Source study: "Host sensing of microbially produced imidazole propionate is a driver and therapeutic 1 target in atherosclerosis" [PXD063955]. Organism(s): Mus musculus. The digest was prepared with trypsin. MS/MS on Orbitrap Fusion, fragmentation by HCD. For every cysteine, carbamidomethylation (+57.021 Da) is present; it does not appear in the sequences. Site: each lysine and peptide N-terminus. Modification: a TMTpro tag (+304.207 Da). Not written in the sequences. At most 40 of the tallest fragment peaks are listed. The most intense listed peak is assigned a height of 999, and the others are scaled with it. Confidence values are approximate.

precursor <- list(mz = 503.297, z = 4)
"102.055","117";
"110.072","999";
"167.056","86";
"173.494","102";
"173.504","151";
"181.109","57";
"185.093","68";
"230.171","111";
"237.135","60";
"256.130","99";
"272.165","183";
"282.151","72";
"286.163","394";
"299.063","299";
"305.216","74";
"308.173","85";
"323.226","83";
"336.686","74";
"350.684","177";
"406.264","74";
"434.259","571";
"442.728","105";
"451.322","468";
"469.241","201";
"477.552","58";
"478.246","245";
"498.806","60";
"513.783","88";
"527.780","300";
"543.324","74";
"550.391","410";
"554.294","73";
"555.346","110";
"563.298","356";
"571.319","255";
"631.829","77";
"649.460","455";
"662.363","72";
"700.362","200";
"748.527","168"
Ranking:
#1 EHEPSAVAHVVVK (99%)
Mods: only the fixed ones
Elemental formula: C78[13C]14H150N20[15N]4O25
Share of listed intensity explained: 79%
Order not shown by the fragments: P4-S5
Assigned peaks:
  102.055 immonium E
  110.072 immonium H
  185.093 internal-PS
  237.135 internal-HV
  256.130 internal-PSA
  286.163 b2 2+
  305.216 intact tag
  308.173 internal-VAH
  350.684 b3 2+
  406.264 a1
  434.259 b1
  442.728 b5 2+
  451.322 y1
  469.241 b6-H2O 2+
  478.246 b6 2+
  527.780 b7 2+
  543.324 a2
  550.391 y2
  554.294 b8-H2O 2+
  563.298 b8 2+
  571.319 b2
  631.829 b9 2+
  649.460 y3
  700.362 b3
  748.527 y4